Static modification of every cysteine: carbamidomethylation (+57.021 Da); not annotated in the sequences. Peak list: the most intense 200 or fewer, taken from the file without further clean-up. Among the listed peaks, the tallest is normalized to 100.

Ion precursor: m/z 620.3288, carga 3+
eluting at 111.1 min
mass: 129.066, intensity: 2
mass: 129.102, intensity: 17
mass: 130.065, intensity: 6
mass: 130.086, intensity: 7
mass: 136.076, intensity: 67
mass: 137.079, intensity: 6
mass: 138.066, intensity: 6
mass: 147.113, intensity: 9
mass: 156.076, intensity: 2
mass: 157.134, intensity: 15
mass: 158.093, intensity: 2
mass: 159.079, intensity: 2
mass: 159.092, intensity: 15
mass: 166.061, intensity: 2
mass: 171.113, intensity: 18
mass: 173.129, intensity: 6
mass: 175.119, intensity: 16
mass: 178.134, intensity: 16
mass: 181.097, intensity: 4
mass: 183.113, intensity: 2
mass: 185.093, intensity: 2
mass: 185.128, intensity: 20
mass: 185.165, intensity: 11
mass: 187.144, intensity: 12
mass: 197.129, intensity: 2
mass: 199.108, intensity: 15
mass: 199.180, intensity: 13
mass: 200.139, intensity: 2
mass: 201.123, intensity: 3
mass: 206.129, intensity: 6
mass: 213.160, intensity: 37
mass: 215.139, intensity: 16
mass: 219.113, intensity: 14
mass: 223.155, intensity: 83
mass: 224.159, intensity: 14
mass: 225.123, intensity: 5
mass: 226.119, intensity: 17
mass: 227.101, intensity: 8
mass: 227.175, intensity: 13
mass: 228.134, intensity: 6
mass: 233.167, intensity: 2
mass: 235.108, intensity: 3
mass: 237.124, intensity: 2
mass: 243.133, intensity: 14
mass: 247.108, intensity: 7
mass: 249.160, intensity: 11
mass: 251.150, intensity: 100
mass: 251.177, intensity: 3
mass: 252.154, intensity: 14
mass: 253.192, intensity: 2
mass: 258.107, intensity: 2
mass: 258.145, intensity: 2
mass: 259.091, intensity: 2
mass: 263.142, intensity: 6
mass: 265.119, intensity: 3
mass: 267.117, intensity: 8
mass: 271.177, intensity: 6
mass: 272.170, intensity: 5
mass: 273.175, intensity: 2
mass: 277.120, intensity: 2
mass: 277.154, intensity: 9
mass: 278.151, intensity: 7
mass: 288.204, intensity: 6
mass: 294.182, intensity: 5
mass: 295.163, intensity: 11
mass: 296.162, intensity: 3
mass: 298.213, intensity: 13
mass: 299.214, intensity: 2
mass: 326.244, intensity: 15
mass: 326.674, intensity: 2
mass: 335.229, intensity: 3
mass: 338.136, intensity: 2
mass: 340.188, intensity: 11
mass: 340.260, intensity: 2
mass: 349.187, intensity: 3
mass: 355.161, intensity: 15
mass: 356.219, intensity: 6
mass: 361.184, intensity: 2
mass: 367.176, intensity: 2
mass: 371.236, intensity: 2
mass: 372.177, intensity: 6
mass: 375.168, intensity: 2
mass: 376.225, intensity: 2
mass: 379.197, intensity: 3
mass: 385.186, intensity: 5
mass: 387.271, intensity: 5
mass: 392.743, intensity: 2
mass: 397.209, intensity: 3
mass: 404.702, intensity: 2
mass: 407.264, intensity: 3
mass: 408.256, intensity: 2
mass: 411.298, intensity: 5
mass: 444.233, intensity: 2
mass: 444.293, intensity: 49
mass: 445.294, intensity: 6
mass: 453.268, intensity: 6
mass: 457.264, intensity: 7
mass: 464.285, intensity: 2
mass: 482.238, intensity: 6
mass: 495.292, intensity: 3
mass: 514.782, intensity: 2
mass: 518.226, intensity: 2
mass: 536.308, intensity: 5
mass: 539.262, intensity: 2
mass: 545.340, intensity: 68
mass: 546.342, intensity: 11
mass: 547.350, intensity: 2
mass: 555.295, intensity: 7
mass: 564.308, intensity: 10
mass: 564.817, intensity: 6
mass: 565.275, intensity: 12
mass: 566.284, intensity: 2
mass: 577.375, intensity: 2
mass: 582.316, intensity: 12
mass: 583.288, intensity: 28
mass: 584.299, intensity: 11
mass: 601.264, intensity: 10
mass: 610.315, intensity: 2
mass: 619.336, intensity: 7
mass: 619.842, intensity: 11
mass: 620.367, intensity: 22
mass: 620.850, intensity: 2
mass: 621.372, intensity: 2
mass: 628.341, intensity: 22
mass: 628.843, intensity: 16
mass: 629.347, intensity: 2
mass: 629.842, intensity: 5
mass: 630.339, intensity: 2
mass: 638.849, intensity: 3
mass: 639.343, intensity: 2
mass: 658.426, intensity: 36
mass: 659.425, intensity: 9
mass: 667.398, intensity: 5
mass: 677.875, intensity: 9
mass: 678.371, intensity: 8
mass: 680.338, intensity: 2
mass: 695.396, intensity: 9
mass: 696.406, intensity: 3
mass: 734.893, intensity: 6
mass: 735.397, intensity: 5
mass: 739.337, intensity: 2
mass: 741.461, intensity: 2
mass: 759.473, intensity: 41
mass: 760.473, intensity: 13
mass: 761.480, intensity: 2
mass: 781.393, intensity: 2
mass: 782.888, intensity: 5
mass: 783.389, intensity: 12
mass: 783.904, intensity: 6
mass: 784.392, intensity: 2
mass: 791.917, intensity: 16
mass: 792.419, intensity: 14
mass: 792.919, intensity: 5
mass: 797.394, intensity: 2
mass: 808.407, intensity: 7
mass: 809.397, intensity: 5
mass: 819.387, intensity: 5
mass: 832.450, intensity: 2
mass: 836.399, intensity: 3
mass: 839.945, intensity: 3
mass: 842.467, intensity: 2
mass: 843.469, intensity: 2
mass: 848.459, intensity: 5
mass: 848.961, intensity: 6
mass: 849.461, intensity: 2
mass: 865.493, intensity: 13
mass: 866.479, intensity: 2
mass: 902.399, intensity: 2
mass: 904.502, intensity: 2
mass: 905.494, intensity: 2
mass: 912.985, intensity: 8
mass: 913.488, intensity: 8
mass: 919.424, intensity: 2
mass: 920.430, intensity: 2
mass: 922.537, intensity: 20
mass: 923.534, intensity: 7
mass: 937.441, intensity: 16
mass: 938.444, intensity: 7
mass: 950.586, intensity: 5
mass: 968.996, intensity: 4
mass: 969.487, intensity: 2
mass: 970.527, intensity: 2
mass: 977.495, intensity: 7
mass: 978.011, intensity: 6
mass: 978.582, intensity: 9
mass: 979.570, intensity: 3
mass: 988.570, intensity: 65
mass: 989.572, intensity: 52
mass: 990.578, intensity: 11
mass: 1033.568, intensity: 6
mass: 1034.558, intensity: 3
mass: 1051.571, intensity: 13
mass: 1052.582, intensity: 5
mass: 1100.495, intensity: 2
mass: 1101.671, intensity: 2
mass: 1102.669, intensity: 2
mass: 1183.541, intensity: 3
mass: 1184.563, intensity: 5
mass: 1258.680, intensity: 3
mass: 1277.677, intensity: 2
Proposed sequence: TPPTWPQEYTLTGVLR - confident
Modified residues: none
Molecular formula: C86H131N21O25
Share of listed intensity explained: 33%
Backbone bonds with an ion: 14 of 15
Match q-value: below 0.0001
Source protein: Counting factor associated protein D (NEMVEDRAFT_v1g185623, A7S4P4)
Residues: 26-41
Protein's organism: Nematostella vectensis
Measured neutral mass: 1857.965 Da
Order taken from the database: T1-P2
Fragment assignments: y1 at 175.119, y2 at 288.204, y3 at 387.271, y4 at 444.293, y5 at 545.340, y6 at 658.426, y7 at 759.473, y8 at 922.537, y9 at 1051.571, y11++ at 638.849, b2 at 199.108, b3 at 296.162, b4 at 397.209, b5 at 583.288, b6 at 680.338, b7 at 808.407, b8 at 937.441, y1-NH3 at 158.093, y2-NH3 at 271.177, y7-H2O at 741.461, y7-H2O++ at 371.236, y9-H2O at 1033.568, y9-NH3 at 1034.558, y11-H2O at 1258.680, b2-H2O at 181.097, b3-H2O at 278.151, b4-H2O at 379.197, b5-H2O at 565.275, b8-H2O at 919.424, b10-H2O at 1183.541, a2 at 171.113, a5 at 555.295, internal TGV at 258.145, internal PQE at 355.161, internal PTW-H2O at 367.176, internal PTW at 385.186, internal PPTW at 482.238, internal PQEY at 518.226, internal PTWPQE at 739.337, Y immonium at 136.076, W immonium at 159.092, Y immonium iso1 at 137.079, y4 iso1 at 445.294, y5 iso1 at 546.342, y5 iso2 at 547.350, y6 iso1 at 659.425, y7 iso1 at 760.473, y7 iso2 at 761.480, b8-H2O iso1 at 920.430, y8 iso1 at 923.534, b8 iso1 at 938.444, y9 iso1 at 1052.582

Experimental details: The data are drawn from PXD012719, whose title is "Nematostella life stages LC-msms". Sample from Nematostella vectensis. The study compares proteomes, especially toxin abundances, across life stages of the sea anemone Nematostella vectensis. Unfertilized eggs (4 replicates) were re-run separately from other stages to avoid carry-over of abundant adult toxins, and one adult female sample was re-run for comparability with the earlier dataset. enzyme=trypsin. Recorded with HCD fragmentation (instrument: Q Exactive).